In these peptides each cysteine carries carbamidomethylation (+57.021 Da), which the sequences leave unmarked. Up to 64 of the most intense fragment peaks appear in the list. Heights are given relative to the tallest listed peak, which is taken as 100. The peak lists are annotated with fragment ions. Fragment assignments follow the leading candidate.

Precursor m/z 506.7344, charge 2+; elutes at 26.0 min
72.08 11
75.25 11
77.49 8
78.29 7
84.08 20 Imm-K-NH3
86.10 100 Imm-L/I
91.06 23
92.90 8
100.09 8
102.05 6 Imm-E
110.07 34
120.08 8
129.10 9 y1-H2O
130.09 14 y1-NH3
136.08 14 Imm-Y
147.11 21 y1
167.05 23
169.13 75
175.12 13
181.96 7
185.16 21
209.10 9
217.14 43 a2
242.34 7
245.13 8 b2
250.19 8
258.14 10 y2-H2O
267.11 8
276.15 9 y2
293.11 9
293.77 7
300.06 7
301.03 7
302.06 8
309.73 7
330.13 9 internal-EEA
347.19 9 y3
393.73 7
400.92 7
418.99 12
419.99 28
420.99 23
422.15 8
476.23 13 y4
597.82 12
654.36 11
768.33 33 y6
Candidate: LMYEEAEK
Estimated confidence: confident
Mods: none
Calculated mass: 1011.4583 Da
Precursor mass error: -4.0 ppm
Matched intensity: 42%
Cleavages seen: 5 of 7
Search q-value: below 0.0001
Protein match: Ribonuclease Y (rny, A0A0K2GHX4)
Location: 311-318
Taxon: Nitrospira moscoviensis
Neutral mass: 1011.454 Da
Residues the ladder does not order: L1-M2, Y3-E4

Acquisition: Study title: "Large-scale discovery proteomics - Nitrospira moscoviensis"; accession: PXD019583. Sample: Nitrospira moscoviensis. Recorded for this sample: run type: fraction series; strain: M-1; genome: NZ_CP011801.1; material: cells; medium: NOB mineral salts medium with nitrite; setting: membrane bioreactor, steady state; extract: soluble protein fraction, high pH reversed-phase fractionated; fraction: high pH fraction 8. The digest was prepared with trypsin. The spectra were recorded on Q Exactive.